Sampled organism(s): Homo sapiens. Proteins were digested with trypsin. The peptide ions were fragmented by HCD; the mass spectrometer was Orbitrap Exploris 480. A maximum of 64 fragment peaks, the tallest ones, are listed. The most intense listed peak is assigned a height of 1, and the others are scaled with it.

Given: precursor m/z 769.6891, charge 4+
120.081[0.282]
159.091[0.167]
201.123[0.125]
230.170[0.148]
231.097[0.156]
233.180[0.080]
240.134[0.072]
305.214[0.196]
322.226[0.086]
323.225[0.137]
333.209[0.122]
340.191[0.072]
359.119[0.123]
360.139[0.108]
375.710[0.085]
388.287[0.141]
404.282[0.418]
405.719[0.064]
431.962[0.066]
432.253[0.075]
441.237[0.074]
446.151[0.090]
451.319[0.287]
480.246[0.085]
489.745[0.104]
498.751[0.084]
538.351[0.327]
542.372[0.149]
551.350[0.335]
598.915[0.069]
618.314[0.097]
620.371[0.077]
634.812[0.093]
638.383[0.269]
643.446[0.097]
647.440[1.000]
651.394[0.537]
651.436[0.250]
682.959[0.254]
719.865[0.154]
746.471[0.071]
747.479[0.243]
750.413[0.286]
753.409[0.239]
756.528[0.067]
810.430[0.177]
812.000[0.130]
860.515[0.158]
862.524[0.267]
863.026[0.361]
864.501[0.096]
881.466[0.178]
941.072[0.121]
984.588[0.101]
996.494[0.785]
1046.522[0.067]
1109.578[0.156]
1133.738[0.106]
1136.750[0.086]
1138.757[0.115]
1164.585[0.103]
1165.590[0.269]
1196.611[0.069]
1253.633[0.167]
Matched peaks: [(451.319, "y1"), (538.351, "y2"), (651.436, "y3"), (542.372, "y4^2"), (598.915, "y5^2"), (647.440, "y6^2"), (431.962, "y6^3"), (682.959, "y7^2"), (747.479, "y8^2"), (812.000, "y9^2"), (862.524, "y10^2"), (404.282, "b1"), (551.350, "b2"), (638.383, "b3"), (753.409, "b4"), (810.430, "b5"), (881.466, "b6"), (996.494, "b7"), (1109.578, "b8"), (1196.611, "b9"), (1253.633, "b10"), (620.371, "b3-18"), (201.123, "LS internal"), (231.097, "TE internal"), (359.119, "N[Deamidated]GAD internal"), (360.139, "TEE internal"), (643.446, "PLK[TMTpro] internal"), (756.528, "PLK[TMTpro]L internal"), (120.081, "Imm-F"), (305.214, "cleaved tag"), (863.026, "y10^2 M+1")]
Best hit: [TMTpro]-VFSN[Deamidated]GADLSGVTEEAPLK[TMTpro]LSK[TMTpro]
Estimated confidence: 99%
Modified residues: a TMTpro tag on the N-terminus, deamidation on N4, a TMTpro tag on K18 and a TMTpro tag on K21
Precursor mass error: -1.6 ppm
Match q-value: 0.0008
Organism: Homo sapiens
Neutral mass: 3074.727 Da
Order not fixed by the main ion series: none